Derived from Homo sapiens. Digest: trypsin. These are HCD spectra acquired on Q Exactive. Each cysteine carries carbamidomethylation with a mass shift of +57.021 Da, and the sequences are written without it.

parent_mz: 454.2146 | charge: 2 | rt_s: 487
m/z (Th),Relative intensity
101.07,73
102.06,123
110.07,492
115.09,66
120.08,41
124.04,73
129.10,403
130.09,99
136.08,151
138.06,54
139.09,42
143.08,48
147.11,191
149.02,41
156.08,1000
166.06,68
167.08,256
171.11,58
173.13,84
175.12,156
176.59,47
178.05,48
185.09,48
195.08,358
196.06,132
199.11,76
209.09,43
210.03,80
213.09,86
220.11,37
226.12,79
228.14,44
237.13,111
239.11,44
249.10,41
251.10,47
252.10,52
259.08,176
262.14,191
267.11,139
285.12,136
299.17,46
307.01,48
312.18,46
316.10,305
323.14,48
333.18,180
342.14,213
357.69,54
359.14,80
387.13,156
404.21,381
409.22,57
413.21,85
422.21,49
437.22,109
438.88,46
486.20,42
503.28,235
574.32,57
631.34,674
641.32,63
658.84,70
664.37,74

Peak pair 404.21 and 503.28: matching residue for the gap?
That is a gap of 99.07, so it matches valine (V) (residue mass 99.07).

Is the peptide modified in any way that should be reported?
Reportable modification: yes; oxidation on M2.

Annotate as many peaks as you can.
mz,ion
147.11,y1 +K
262.14,y2 +D
333.18,y3 +A
404.21,y4 +A
503.28,y5 +V
574.32,y6 +A
631.34,y7 +G
129.10,y1-H2O
130.09,y1-NH3
213.09,b2-CH4SO
259.08,b2-H2O
316.10,b3-H2O
387.13,b4-H2O
486.20,b5-H2O
102.06,a1
228.14,internal-GAV
299.17,internal-GAVA

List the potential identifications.
* EM[+15.9949]GAVAADK, probability 0.99

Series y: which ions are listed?
y1, y2, y3, y4, y5, y6 and y7.